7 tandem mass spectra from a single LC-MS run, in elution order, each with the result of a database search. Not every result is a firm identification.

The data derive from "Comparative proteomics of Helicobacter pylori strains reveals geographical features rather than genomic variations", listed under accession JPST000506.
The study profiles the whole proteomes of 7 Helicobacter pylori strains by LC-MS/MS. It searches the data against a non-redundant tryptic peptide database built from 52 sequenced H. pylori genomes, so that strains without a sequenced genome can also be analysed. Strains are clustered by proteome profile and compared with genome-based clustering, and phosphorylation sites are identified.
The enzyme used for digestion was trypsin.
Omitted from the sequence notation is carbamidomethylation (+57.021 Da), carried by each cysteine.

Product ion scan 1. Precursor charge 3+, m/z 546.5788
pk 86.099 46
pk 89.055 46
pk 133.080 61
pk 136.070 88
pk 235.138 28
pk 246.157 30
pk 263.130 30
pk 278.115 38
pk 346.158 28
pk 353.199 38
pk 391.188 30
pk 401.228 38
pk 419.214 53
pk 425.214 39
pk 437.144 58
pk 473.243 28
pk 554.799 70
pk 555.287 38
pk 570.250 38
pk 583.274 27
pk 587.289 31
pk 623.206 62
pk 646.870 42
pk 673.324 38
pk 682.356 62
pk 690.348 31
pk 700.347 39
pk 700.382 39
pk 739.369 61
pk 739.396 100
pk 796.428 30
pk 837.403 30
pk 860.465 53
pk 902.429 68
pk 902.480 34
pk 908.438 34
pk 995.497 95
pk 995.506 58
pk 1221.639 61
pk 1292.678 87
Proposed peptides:
  DACEFIYGVSAFMK	90%
Mods: only the fixed ones | Monoisotopic mass: 1636.7266 Da | Matched intensity: 17% | Order not fixed by the main ion series: D1-F5, S10-A11, F12-K14
Annotation: 902.429 is y8+, 623.206 is b5+, 682.356 is y6+, 739.369 is y7+, 425.214 is y3+, 583.274 is y5+

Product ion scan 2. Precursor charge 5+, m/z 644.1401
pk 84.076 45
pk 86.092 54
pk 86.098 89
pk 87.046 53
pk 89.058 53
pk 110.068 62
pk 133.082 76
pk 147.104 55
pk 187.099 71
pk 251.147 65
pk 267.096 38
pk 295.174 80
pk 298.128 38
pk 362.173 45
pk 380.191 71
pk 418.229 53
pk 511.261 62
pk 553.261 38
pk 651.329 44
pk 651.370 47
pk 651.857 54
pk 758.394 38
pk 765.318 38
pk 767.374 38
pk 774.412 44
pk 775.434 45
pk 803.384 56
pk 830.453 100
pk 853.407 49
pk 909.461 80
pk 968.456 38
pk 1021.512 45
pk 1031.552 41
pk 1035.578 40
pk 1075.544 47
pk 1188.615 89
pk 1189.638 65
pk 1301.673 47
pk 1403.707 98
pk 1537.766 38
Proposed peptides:
  IHEILEREPAIVDGELTLDDAIHTIEFK	90%
Mods: none | Monoisotopic mass: 3215.6714 Da | Matched intensity: 29% | Order not fixed by the main ion series: I1-H2, I4-A10, V12-E15, L16-T17, L18-I22, H23-K28
Annotation: 1188.615 is b10+, 86.098 is Imm-L/I, 380.191 is b3+, 251.147 is b2+, 110.068 is Imm-H, 1301.673 is y11+, 651.370 is b11++, 362.173 is b3-H2O+, 651.329 is y11++, 774.412 is y6+, 758.394 is y13++

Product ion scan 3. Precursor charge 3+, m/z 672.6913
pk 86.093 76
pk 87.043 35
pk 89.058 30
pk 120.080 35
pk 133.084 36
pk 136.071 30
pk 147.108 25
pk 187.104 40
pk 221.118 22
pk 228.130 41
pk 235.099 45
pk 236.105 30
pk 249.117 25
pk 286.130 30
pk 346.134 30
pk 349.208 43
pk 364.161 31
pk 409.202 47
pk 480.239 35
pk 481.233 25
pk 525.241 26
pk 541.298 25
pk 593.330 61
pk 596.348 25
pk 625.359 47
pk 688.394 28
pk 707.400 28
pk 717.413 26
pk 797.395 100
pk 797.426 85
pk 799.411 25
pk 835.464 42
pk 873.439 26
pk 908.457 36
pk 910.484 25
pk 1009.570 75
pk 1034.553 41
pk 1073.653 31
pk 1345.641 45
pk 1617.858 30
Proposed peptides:
  LFEYGINAVVLGDYLTTK	90%
Mods: none | Monoisotopic mass: 2015.0615 Da | Matched intensity: 28% | Source protein: Biotin synthase (bioB, O25956) | Position in protein: 242-259 | Order not fixed by the main ion series: L1-A8, G12-D13, Y14-L15, T16-K18
Annotation: 797.395 is y7+, 86.093 is Imm-L/I, 1009.570 is y9+, 625.359 is y5+, 349.208 is y3+, 908.457 is b8+, 120.080 is Imm-F, 910.484 is y8+

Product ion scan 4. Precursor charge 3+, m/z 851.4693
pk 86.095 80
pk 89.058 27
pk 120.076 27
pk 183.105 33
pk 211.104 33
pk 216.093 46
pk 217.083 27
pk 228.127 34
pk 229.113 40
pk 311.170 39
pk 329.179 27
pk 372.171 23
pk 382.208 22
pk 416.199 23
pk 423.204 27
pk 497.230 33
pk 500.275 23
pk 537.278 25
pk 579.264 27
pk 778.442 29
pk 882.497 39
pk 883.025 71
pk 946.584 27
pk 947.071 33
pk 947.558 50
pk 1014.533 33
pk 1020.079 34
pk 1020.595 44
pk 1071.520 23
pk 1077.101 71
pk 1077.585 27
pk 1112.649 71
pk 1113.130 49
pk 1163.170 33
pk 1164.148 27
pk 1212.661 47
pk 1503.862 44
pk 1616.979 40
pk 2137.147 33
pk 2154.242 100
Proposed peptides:
  INTANFQFLFNLGLRMNLARAK	60%
Annotation: 86.095 is Imm-L/I, 1077.101 is y18++, 1112.649 is y10-NH3+, 1503.862 is y13+, 311.170 is b3-H2O+, 882.497 is y15++, 1020.079 is y17++, 211.104 is b2-NH3+, 497.230 is b5-NH3+, 329.179 is b3+, 423.204 is internal-FQF, 382.208 is b4-H2O+

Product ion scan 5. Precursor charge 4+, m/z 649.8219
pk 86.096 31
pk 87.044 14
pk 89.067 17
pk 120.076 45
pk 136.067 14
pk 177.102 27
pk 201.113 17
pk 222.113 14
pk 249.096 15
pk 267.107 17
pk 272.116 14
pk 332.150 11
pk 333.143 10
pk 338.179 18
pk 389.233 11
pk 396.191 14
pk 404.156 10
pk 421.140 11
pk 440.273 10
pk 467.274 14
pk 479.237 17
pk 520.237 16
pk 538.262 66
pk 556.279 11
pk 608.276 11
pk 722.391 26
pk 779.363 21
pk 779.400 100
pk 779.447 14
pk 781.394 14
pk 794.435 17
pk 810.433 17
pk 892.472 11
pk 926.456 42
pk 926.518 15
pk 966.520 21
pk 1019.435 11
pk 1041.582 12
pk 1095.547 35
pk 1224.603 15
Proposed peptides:
  VSM[Oxidation]EGVEDRPGIAAEIFGALAEYR	90%
Mods: oxidation on M3 | Monoisotopic mass: 2595.2639 Da | Matched intensity: 38% | Source protein: Aspartokinase (lysC, O25827) | Position in protein: 267-290 | Order not fixed by the main ion series: V1-R9, P10-E15, A19-L20, A21-E22, Y23-R24
Annotation: 779.400 is y7+, 538.262 is y4+, 926.456 is y8+, 86.096 is Imm-L/I, 722.391 is y6+, 779.363 is b15++, 338.179 is y2+, 1019.435 is b9+

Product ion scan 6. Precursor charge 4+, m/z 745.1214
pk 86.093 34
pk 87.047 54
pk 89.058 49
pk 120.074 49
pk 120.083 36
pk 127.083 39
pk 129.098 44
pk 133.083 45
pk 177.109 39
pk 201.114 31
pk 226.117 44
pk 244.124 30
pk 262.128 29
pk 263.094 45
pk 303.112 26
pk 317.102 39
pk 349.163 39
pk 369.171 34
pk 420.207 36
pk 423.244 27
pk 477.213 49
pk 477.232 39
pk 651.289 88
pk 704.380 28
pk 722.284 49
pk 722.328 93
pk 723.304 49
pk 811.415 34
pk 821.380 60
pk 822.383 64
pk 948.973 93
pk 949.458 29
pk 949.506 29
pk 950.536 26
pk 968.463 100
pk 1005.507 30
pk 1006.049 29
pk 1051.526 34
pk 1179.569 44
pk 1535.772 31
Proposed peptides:
  IDKPAAEPDRVVDEVFDLFVAM[Oxidation]GANDK	60%
Annotation: 968.463 is y9+, 722.328 is y7+, 948.973 is b17++, 651.289 is y6+, 822.383 is y8+ M+1, 821.380 is y8+, 120.083 is Imm-F, 1535.772 is b14+, 1005.507 is b18++

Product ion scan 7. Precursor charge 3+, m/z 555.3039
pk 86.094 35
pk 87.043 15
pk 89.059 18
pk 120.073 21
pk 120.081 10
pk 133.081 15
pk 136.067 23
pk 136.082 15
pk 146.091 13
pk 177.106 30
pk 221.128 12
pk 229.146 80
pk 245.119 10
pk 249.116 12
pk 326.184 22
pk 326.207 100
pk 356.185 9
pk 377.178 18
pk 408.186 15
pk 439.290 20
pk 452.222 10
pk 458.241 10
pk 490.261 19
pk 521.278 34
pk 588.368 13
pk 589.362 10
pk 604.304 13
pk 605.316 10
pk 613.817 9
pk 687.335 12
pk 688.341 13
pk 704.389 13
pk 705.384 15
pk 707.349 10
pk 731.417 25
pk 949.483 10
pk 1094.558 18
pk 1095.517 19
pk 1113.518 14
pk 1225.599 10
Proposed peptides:
  FTQLNTPFYILPPI	90%
Mods: none | Monoisotopic mass: 1662.9021 Da | Matched intensity: 37% | Order not fixed by the main ion series: F1-Q3, T6-F8, Y9-I10, P12-I14
Annotation: 326.207 is y3+, 86.094 is Imm-L/I, 439.290 is y4+, 490.261 is b4+, 1095.517 is b9-NH3+, 377.178 is b3+, 688.341 is b6-NH3+, 604.304 is b5+, 221.128 is a2+, 687.335 is b6-H2O+, 1225.599 is b10+, 120.081 is Imm-F, 949.483 is b8+